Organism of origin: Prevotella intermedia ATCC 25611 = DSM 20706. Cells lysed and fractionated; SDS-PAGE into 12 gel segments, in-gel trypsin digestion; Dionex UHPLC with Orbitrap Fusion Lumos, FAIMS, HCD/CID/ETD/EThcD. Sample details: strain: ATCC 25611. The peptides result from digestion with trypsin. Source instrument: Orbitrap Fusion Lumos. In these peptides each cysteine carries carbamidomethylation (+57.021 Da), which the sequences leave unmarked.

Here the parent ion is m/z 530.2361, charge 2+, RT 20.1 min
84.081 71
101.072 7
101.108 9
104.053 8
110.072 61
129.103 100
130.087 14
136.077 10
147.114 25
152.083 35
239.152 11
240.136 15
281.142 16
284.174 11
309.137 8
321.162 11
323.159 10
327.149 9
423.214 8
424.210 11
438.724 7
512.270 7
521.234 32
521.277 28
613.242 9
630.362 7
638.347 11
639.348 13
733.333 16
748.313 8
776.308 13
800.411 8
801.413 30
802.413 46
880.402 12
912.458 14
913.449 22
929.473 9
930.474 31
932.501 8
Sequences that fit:
1. (+42.01)-HFDGNYHK | 85%
Modifications: acetylation on the N-terminus | Precursor mass error: +0.6 ppm | Bond coverage: 6 of 7 | Measured neutral mass: 1058.458 Da | Order not fixed by the main ion series: D3-G4
Peak annotations:
84.081 71 imm(K-NH3)
101.072 7 ?
101.108 9 imm(K)
104.053 8 ?
110.072 61 imm(H)
129.103 100 y1-H2O
130.087 14 y1-NH3
136.077 10 imm(Y)
147.114 25 y1
152.083 35 a1
239.152 11 ?
240.136 15 ?
281.142 16 y4 2+
284.174 11 y2
309.137 8 b2-H2O
321.162 11 ?
323.159 10 ?
327.149 9 b2
423.214 8 ?
424.210 11 ?
438.724 7 ?
512.270 7 ?
521.234 32 precursor-H2O 2+
521.277 28 ?
613.242 9 b5
630.362 7 ?
638.347 11 ?
639.348 13 ?
733.333 16 y6
748.313 8 a6
776.308 13 b6
800.411 8 ?
801.413 30 ?
802.413 46 ?
880.402 12 y7
912.458 14 ?
913.449 22 ?
929.473 9 ?
930.474 31 ?
932.501 8 ?